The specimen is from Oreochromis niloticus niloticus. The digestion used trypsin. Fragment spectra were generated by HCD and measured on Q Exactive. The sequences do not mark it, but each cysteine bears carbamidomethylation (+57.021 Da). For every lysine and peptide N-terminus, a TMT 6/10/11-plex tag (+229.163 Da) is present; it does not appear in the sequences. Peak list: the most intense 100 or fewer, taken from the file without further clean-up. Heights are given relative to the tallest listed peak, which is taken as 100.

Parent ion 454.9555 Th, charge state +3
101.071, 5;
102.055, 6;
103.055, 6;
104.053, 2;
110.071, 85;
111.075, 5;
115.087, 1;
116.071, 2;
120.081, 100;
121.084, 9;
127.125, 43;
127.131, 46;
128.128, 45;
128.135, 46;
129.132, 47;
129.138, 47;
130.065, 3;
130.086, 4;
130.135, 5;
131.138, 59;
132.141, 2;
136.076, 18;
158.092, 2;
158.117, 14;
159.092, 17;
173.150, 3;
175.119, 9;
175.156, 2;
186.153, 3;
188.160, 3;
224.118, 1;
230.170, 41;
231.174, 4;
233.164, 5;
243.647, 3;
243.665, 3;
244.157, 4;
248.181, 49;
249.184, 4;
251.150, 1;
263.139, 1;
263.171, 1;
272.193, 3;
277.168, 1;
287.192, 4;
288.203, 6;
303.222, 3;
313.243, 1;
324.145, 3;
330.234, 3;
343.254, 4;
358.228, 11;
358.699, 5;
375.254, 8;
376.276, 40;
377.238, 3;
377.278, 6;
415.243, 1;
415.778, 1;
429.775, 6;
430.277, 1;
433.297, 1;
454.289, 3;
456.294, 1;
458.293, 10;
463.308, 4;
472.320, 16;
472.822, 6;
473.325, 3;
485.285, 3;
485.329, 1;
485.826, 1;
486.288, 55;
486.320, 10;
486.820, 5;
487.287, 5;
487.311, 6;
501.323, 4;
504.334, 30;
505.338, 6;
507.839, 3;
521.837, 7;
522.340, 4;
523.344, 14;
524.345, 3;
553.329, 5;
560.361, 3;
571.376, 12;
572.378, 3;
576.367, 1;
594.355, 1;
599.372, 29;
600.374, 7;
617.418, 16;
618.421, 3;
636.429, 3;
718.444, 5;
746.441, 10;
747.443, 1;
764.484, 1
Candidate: GAQLFIQK
Confidence: secure
Monoisotopic mass: 1361.8437 Da
Explained intensity: 66%
Cleavages seen: 7 of 7
Residues whose order the peaks leave open: none
Fragment ions: 376.28 -> y1 | 504.33 -> y2 | 617.42 -> y3 | 764.48 -> y4 | 287.19 -> b1 | 358.23 -> b2 | 486.29 -> b3 | 599.37 -> b4 | 746.44 -> b5 | 486.32 -> y2-H2O | 487.31 -> y2-NH3 | 244.16 -> y2-NH3 2+ | 330.23 -> a2 | 458.29 -> a3 | 571.38 -> a4 | 718.44 -> a5 | 101.07 -> immonium Q | 120.08 -> immonium F | 230.17 -> cleaved tag | 127.13 -> reporter ion | 127.13 -> reporter ion | 128.13 -> reporter ion | 128.14 -> reporter ion | 129.13 -> reporter ion | 129.14 -> reporter ion | 130.14 -> reporter ion | 131.14 -> reporter ion | 121.08 -> immonium F iso1 | 132.14 -> reporter ion iso1 | 231.17 -> cleaved tag iso1 | 377.28 -> y1 iso1 | 487.29 -> b3 iso1 | 505.34 -> y2 iso1 | 572.38 -> a4 iso1 | 600.37 -> b4 iso1 | 618.42 -> y3 iso1 | 747.44 -> b5 iso1